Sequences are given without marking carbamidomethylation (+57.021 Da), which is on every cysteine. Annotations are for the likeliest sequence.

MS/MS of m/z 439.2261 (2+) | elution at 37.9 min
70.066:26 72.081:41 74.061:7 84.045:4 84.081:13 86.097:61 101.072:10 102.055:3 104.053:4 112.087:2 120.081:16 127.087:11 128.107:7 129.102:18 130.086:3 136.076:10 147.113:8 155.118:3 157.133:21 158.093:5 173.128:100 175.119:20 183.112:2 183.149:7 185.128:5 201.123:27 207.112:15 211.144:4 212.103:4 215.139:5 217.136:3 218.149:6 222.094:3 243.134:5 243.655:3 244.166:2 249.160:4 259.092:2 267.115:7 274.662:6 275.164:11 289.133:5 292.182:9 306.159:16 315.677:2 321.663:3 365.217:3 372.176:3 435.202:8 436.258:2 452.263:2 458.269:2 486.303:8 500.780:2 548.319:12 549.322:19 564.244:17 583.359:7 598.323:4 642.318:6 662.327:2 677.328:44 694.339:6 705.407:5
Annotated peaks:
- Imm-V, 72.081
- a1, 74.061
- Imm-E-H2O, 84.045
- Imm-L/I, 86.097
- Imm-E, 102.055
- Imm-M, 104.053
- Imm-R-NH3, 112.087
- y1-NH3, 158.093
- a2, 173.128
- y1, 175.119
- b2-H2O, 183.112
- b2, 201.123
- int. LE-CO, 215.139
- int. LE, 243.134
- int. EE, 259.092
- y2-NH3, 289.133
- y2, 306.159
- int. LEE, 372.176
- y3, 435.202
- y4, 564.244
- y5, 677.328
Peptide matches:
* TVLEEMR | 0.99
Formula: C36H64N10O13S
Monoisotopic mass: 876.4375 Da
Matched intensity: 55%
Neutral mass: 876.438 Da
Residues the ladder does not order: T1-V2

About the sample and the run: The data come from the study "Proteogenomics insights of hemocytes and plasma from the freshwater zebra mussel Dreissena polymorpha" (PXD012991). The sample was prepared from Dreissena polymorpha. Proteins were proteolysed with trypsin. Instrument | Q Exactive.